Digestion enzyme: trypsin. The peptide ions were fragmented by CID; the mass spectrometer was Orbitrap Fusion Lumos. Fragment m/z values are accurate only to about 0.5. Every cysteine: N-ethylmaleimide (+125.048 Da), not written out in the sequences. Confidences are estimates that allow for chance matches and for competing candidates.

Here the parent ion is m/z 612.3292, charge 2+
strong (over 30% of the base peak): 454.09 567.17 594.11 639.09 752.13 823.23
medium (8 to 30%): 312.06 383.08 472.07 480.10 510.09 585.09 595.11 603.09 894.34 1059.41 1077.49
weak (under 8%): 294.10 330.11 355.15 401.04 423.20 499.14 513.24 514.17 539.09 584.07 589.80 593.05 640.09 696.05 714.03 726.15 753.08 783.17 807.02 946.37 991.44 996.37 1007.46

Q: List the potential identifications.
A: SIEAALEYISK
Chance of being right: 0.98

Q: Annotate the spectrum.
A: {"b3-H2O": 312.06, "b4-H2O": 383.08, "b4": 401.04, "b5-H2O": 454.09, "b5": 472.07, "y4": 510.09, "b6-H2O": 567.17, "b6": 585.09, "precursor-H2O++": 603.09, "y5": 639.09, "y5 iso1": 640.09, "b7-H2O": 696.05, "b7": 714.03, "y6": 752.13, "y6 iso1": 753.08, "y7": 823.23, "y8": 894.34, "b10-H2O": 1059.41, "b10": 1077.49}

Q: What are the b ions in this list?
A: b4, b5, b6, b7 and b10.

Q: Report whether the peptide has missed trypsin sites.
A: No missed cleavages.

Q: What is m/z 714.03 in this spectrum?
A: Ion b7 is the peak at m/z 714.03: the first 7 residues (SIEAALE), charge 1+.

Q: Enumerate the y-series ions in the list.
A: y4, y5, y6, y7 and y8.